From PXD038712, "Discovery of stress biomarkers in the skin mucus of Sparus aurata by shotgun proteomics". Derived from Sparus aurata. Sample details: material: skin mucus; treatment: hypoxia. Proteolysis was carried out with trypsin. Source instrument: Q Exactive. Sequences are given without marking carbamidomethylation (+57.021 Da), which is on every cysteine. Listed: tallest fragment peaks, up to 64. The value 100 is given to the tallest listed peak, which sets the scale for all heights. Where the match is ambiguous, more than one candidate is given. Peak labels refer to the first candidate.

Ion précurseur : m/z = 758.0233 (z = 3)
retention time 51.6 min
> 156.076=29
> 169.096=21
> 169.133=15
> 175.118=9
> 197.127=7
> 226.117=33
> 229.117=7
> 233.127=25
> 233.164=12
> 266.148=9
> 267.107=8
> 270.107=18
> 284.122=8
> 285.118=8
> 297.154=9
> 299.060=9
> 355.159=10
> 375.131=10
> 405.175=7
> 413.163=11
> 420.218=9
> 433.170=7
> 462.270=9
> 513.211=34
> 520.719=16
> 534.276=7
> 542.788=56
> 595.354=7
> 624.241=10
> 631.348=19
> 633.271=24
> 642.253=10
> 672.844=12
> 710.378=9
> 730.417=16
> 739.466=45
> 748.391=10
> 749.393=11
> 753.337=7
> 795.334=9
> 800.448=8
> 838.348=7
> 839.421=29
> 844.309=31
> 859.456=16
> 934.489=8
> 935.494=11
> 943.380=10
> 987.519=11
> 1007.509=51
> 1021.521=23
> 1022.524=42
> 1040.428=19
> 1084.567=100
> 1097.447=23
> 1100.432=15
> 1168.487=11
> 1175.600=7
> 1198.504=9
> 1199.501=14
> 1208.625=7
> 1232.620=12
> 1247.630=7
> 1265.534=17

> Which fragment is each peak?
156.076,y1
226.117,internal PAG
266.148,internal PAP
267.107,y2-H2O
284.122,internal PAD
285.118,y2
297.154,internal AQP
413.163,internal PADE
420.218,b8 2+
513.211,y4
520.719,y9 2+
595.354,b6
624.241,y5-H2O
633.271,y12 2+
642.253,y5
710.378,b7
839.421,b8
844.309,y7
943.380,y8
1007.509,b10
1040.428,y9
1097.447,y10
1168.487,y11
1175.600,b12
1232.620,b13
1265.534,y12

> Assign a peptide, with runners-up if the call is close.
KVAQPADEPAPAGPVSDEPMEH
Posterior probability: 0.99

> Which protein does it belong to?
Proteasome subunit alpha type (PSMA1, A0A671YN64), residues 247 to 268.

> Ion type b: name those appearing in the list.
b6, b7, b8, b10, b12 and b13.

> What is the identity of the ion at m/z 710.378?
That's b7 at m/z 710.378, in other words the first 7 residues (KVAQPAD), charge 1+.